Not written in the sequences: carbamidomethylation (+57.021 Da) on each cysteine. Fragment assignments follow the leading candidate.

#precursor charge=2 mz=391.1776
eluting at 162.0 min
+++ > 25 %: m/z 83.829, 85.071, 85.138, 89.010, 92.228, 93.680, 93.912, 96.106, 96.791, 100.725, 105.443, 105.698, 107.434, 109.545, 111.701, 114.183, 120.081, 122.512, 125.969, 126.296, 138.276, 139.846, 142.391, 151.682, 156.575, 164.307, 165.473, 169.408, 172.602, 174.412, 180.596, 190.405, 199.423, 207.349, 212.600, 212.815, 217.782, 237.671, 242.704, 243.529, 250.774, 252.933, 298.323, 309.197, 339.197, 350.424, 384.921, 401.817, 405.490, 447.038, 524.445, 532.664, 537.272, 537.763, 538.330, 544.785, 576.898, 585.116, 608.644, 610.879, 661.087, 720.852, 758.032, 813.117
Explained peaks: 537.272: y5; 120.081: imm(F)
Candidate peptides: {"DEFSGAR": "30%"}
Observed mass: 780.341 Da

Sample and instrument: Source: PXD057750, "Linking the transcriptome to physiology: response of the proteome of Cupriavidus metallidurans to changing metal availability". Organism(s): Cupriavidus metallidurans CH34. Ultrasonication, ultracentrifugation into soluble and membrane fractions, SP3 digestion with trypsin/Lys-C, C18 cleanup; 180 min nanoLC gradient, Orbitrap Exploris 480 with FAIMS, label-free. Conditions of this sample: medium: Tris-buffered mineral salt medium with sodium gluconate. The peptides result from digestion with trypsin. Instrument: Orbitrap Exploris 480 (fragmentation by HCD).